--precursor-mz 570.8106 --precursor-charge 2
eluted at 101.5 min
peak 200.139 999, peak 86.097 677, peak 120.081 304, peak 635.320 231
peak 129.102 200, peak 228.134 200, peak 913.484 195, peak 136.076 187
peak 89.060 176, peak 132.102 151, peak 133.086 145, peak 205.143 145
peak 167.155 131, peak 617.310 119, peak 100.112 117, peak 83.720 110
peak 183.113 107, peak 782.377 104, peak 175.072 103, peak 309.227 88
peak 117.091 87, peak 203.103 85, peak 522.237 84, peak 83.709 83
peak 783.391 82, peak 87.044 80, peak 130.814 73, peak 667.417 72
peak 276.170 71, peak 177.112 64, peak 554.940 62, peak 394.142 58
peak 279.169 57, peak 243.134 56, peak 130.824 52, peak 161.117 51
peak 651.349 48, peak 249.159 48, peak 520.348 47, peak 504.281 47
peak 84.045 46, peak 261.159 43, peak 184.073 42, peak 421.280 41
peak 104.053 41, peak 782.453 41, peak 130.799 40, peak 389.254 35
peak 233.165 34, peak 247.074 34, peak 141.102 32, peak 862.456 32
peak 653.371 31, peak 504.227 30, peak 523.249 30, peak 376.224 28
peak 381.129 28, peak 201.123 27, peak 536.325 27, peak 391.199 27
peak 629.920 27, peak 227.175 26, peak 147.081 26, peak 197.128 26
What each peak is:
m/z 132.102: y1 +L
m/z 279.169: y2 +F
m/z 520.348: y4 +KL
m/z 667.417: y5 +F
m/z 913.484: y7 +MD
m/z 228.134: b2 +NI
m/z 862.456: b7
m/z 261.159: y2-18
m/z 200.139: a2
m/z 247.074: int MD
m/z 276.170: int FK
m/z 389.254: int FKL
m/z 391.199: int DFK
m/z 394.142: int MDF
m/z 504.281: int DFKL
m/z 522.237: int MDFK
m/z 536.325: int FKLF
m/z 86.097: immonium L/I
m/z 104.053: immonium M
m/z 120.081: immonium F
Top candidate: NIMDFKLFL
Estimated confidence: 99%
Modifications: none | Molecular formula: C55H85N11O13S | Source protein: Nuclear envelope integral membrane protein 2 (NEMP2, A6NFY4) | Residues: 148-156 | Protein's organism: Homo sapiens | Precursor neutral mass: 1139.607 Da | Order taken from the database: N1-I2, M3-D4, K6-L7

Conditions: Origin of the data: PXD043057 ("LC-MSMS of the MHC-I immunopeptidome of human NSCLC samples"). Sample source (organism): Homo sapiens. Sample details: material: lung tumor tissue; clinical group: non-small cell lung carcinoma; extract: MHC class I immunoprecipitation (W6/32), eluted peptides. The peptides under study were measured in the absence of a protease digestion step. The experiment used orbitrap as its mass spectrometer.